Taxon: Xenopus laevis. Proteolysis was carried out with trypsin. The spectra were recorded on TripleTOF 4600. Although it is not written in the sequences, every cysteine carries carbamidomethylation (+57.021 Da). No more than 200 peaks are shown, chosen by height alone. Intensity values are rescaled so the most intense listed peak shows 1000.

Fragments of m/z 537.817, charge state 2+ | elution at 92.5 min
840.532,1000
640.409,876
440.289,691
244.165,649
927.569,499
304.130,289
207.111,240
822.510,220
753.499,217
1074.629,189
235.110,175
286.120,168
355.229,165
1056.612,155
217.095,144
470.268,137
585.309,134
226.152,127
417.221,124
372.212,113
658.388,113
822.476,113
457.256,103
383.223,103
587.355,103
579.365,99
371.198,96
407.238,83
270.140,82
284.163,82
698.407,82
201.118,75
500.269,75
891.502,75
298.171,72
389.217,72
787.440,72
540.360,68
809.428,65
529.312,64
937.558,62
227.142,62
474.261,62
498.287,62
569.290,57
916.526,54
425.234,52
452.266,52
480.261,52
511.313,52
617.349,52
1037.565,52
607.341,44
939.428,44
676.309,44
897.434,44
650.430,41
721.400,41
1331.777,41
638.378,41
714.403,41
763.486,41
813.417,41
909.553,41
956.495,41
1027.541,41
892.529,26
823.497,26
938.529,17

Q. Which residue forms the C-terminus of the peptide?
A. The residue is lysine (K).

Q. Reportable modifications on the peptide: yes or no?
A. None to report.

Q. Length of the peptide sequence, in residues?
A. Length: 10 residues.

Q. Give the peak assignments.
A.
244.165 → y2 +PK
440.289 → y4 +PV
640.409 → y6 +TV
753.499 → y7 +I
840.532 → y8 +S
927.569 → y9 +S
235.110 → b2 +FS
227.142 → y2-NH3
822.510 → y8-H2O
823.497 → y8-NH3
909.553 → y9-H2O
217.095 → b2-H2O
304.130 → b3-H2O
417.221 → b4-H2O
207.111 → a2
529.312 → p-NH3++
1074.629 → p

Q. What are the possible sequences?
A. FSSITVPVPK
How sure: 99%